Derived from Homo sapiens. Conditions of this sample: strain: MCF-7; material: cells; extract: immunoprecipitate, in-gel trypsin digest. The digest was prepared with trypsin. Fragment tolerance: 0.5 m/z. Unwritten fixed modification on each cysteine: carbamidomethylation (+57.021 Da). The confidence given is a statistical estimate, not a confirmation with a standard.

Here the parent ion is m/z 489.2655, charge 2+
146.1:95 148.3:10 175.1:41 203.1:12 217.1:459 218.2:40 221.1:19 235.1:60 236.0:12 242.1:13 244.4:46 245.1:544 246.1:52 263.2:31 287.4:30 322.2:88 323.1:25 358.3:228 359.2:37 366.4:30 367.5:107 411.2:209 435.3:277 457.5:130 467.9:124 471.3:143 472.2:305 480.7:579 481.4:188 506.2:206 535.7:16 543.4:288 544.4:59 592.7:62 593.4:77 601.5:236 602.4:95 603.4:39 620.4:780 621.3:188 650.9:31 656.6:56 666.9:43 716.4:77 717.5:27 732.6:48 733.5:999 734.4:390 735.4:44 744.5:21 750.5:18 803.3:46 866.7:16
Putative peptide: (+26)-AFLNAIM(ox)R, 85%
Modified residues: an acetaldehyde adduct on the N-terminus and oxidation on M7
Cleavages seen: 6 of 7
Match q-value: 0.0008
Precursor neutral mass: 976.516 Da
Order taken from the database: A1-F2
Identified fragments:
y6 733.5
y5 620.4
p-H2O^2 480.7
b2 245.1
a2 217.1
y6 13C 734.4
b4 472.2
b5 543.4
y3 435.3
b3 358.3
y4 506.2
y5 13C 621.3
y6^2 367.5
y2 322.2
y6-NH3 716.4
b5 13C 544.4
b6 656.6
y1 175.1
b3 13C 359.2
y6-NH3 13C 717.5